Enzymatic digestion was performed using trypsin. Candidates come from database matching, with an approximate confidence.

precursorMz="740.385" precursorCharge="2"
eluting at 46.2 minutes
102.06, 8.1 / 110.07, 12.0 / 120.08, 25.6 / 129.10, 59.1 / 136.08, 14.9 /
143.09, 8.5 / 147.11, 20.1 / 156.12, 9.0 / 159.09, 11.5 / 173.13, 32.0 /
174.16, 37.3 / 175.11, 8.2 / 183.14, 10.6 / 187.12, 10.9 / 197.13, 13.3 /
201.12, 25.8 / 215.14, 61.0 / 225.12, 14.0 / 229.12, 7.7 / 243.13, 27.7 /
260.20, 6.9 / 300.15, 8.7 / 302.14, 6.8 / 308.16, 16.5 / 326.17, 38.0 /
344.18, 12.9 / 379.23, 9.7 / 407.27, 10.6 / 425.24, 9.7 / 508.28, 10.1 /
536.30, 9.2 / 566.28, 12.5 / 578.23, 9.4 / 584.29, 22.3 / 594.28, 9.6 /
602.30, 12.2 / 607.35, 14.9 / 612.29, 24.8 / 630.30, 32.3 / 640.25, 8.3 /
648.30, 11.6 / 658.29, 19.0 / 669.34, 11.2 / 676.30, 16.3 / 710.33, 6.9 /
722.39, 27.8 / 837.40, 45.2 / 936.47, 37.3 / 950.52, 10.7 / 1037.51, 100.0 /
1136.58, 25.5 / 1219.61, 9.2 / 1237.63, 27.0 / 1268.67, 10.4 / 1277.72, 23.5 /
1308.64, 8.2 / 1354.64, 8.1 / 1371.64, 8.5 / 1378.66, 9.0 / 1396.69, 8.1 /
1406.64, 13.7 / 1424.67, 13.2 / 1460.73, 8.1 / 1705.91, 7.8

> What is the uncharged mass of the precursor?
It is 1478.755 Da, since (m/z − 1.00728) × 2 gives that value.

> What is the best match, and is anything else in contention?
ELTVTVDDAEFIK (confidence 0.99)

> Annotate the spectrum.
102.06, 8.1 a1 / 110.07, 12.0 unassigned / 120.08, 25.6 imm F / 129.10, 59.1 unassigned / 136.08, 14.9 unassigned /
143.09, 8.5 unassigned / 147.11, 20.1 y1 / 156.12, 9.0 unassigned / 159.09, 11.5 unassigned / 173.13, 32.0 internal-TV-CO /
174.16, 37.3 unassigned / 175.11, 8.2 unassigned / 183.14, 10.6 unassigned / 187.12, 10.9 unassigned / 197.13, 13.3 unassigned /
201.12, 25.8 internal-TV / 215.14, 61.0 a2 / 225.12, 14.0 b2-H2O / 229.12, 7.7 unassigned / 243.13, 27.7 b2 /
260.20, 6.9 y2 / 300.15, 8.7 unassigned / 302.14, 6.8 unassigned / 308.16, 16.5 unassigned / 326.17, 38.0 b3-H2O /
344.18, 12.9 b3 / 379.23, 9.7 unassigned / 407.27, 10.6 unassigned / 425.24, 9.7 b4-H2O / 508.28, 10.1 unassigned /
536.30, 9.2 y4 / 566.28, 12.5 unassigned / 578.23, 9.4 unassigned / 584.29, 22.3 unassigned / 594.28, 9.6 unassigned /
602.30, 12.2 unassigned / 607.35, 14.9 y5 / 612.29, 24.8 unassigned / 630.30, 32.3 unassigned / 640.25, 8.3 unassigned /
648.30, 11.6 unassigned / 658.29, 19.0 unassigned / 669.34, 11.2 unassigned / 676.30, 16.3 unassigned / 710.33, 6.9 unassigned /
722.39, 27.8 unassigned / 837.40, 45.2 y7 / 936.47, 37.3 y8 / 950.52, 10.7 unassigned / 1037.51, 100.0 y9 /
1136.58, 25.5 y10 / 1219.61, 9.2 y11-H2O / 1237.63, 27.0 y11 / 1268.67, 10.4 unassigned / 1277.72, 23.5 unassigned /
1308.64, 8.2 unassigned / 1354.64, 8.1 unassigned / 1371.64, 8.5 unassigned / 1378.66, 9.0 unassigned / 1396.69, 8.1 unassigned /
1406.64, 13.7 unassigned / 1424.67, 13.2 unassigned / 1460.73, 8.1 unassigned / 1705.91, 7.8 unassigned

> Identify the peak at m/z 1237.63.
The identity of the m/z 1237.63 peak is y11: the last 11 residues (TVTVDDAEFIK), charge 1+.

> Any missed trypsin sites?
Zero.